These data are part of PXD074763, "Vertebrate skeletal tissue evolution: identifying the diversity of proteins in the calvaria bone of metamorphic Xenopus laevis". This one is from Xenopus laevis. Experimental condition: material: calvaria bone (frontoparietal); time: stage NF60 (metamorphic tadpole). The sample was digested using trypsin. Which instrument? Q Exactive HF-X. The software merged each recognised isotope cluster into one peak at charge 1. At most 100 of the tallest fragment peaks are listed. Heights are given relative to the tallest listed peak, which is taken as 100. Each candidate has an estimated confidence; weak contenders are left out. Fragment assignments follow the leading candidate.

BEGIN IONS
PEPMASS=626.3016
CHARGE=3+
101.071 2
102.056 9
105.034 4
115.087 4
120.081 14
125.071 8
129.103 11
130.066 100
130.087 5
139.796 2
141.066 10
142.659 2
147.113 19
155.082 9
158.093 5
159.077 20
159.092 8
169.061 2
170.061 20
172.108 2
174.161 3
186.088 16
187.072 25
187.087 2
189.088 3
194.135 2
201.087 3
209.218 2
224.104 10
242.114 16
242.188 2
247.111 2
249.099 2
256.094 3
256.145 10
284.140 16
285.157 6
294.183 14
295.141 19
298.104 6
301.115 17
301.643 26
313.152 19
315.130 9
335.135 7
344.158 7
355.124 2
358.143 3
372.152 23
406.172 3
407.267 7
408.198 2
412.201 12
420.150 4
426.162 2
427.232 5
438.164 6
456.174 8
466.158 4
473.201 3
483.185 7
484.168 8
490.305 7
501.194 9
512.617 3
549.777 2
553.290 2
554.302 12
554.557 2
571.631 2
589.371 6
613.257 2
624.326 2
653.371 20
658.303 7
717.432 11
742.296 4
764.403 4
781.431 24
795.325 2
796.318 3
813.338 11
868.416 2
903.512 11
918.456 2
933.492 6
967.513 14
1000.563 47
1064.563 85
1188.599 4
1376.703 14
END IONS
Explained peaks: 101.07 is Q immonium, 102.06 is E immonium, 120.08 is F immonium, 129.10 is y1-H2O, 130.09 is y1-NH3, 147.11 is y1, 155.08 is PG internal, 158.09 is NA-CO internal, 159.08 is a2, 159.09 is W immonium, 169.06 is b2-H2O, 186.09 is NA internal, 187.07 is b2, 201.09 is AE internal, 224.10 is PGS-H2O internal, 242.11 is PGS internal, 247.11 is VM[Oxidation] internal, 256.15 is PW-CO internal, 284.14 is PW internal, 294.18 is y2, 301.12 is b3, 313.15 is PGSA internal, 315.13 is ENA internal, 344.16 is a4, 355.12 is b4-NH3, 372.15 is b4, 407.27 is y3, 408.20 is M[Oxidation]LF internal, 412.20 is PWQ internal, 473.20 is a5, 483.19 is b5-H2O, 484.17 is b5-NH3, 490.31 is y4-CH4SO, 501.19 is b5, 554.30 is y4, 589.37 is y5-CH4SO, 653.37 is y5, 658.30 is PWQVM[Oxidation] internal, 717.43 is y6-CH4SO, 742.30 is b8, 764.40 is y6-NH3, 781.43 is y6, 795.33 is b9-H2O, 796.32 is b9-NH3, 813.34 is b9, 903.51 is y7-CH4SO, 967.51 is y7, 1000.56 is y8-CH4SO, 1064.56 is y8, 1376.70 is y12
Ranking:
* GENAEPGSAPWQVM[Oxidation]LFK - secure
Elemental formula: C84H125N21O26S; Cleavages seen: 13 of 16; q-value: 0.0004; Neutral mass: 1875.883 Da